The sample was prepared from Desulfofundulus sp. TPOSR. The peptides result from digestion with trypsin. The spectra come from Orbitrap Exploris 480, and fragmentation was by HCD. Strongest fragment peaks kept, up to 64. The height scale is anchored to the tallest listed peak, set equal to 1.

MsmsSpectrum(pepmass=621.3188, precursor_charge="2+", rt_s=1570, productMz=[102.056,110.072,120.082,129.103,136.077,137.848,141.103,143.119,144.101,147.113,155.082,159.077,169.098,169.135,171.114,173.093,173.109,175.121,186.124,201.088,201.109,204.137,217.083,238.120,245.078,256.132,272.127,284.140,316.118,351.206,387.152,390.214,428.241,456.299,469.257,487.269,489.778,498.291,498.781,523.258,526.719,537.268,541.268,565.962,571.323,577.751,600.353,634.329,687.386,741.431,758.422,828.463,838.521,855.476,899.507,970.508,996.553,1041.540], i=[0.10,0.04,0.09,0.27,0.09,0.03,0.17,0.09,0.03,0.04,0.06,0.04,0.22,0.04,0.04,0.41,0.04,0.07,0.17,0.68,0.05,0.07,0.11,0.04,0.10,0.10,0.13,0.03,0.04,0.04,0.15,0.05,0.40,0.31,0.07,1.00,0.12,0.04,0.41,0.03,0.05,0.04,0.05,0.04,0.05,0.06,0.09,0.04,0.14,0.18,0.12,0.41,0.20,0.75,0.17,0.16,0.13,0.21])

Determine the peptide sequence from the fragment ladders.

The precursor's neutral mass is 1240.623 Da, given m/z 621.3188 and charge 2+.

From a start of water plus a proton (19.018), the y ions read from the C-terminal end:
y1 147.113: +128.095 = K
y2 204.137: +57.024 = G
y3 390.214: +186.077 = W
y4 487.269: +97.055 = P
y5 600.353: +113.084 = L/I
y6 687.386: +87.033 = S
y7 758.422: +71.036 = A
y8 855.476: +97.054 = P
y9 970.508: +115.032 = D
y10 1041.540: +71.032 = A
Beyond the last y ion, up to the whole peptide (MH+): 200.09 = a gap consistent with A + E

In the b series, reading runs from the N-terminus and begins at a proton (1.007):
b2 201.088: +200.081 = a gap consistent with A + E, or C + P
b3 272.127: +71.039 = A
b4 387.152: +115.025 = D

The steps fix <200.081>ADPASLPWGK, where a mass stands for residues that they leave open. Any L could be I.

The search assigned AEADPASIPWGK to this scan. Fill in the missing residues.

The gap of 200.081 is AE, calculated 200.080.
Calculated mass 1240.609 Da; observed 1240.623 Da.

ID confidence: 90%
Marked peaks:
102.056: E immonium
129.103: y1-H2O
141.103: PA-CO internal
147.113: y1
159.077: AS internal
169.098: PA internal
173.093: a2
186.124: y2-H2O
201.088: b2
204.137: y2
238.120: PAS-H2O internal
256.132: PAS internal
272.127: b3
284.140: PW internal
316.118: EAD internal
387.152: b4
390.214: y3
428.241: y8++
469.257: y4-H2O
487.269: y4
600.353: y5
687.386: y6
758.422: y7
855.476: y8
970.508: y9
1041.540: y10